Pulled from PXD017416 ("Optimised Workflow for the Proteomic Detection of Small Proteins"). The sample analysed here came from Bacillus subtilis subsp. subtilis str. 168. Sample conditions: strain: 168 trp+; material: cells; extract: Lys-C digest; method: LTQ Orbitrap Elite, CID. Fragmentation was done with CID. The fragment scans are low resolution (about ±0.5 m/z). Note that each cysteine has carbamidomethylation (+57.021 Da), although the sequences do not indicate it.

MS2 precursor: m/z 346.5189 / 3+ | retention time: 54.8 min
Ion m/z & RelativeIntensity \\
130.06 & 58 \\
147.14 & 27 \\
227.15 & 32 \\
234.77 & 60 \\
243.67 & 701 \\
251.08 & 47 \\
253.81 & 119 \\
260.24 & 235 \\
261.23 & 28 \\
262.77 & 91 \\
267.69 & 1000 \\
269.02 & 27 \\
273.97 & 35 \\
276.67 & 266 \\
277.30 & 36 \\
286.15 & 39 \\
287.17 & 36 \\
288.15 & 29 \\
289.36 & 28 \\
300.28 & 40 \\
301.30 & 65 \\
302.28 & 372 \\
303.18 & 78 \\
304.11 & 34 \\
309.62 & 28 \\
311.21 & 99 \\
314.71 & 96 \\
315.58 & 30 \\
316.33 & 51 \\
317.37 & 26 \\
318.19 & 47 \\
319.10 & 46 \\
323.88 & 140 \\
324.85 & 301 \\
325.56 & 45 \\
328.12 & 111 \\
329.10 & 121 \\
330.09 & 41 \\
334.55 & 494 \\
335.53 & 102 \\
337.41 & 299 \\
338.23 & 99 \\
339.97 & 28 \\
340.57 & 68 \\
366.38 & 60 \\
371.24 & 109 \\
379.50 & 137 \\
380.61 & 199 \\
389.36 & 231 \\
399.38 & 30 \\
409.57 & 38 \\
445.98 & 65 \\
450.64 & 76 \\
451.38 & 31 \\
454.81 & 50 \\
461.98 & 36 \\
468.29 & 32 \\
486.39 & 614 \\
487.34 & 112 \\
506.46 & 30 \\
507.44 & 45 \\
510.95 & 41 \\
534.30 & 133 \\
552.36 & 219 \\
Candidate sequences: {"EHVWPELK": "99%"}
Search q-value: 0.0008 | Protein's organism: Bacillus subtilis | Measured neutral mass: 1036.535 Da | Stretches of unproven order: E1-V3
Peak assignments: 147.14 -> y1 | 260.24 -> y2 | 389.36 -> y3 | 486.39 -> y4 | 243.67 -> y4 2+ | 366.38 -> b3 | 552.36 -> b4 | 276.67 -> b4 2+ | 371.24 -> y3-H2O | 534.30 -> b4-H2O | 267.69 -> b4-H2O 2+ | 487.34 -> y4 iso1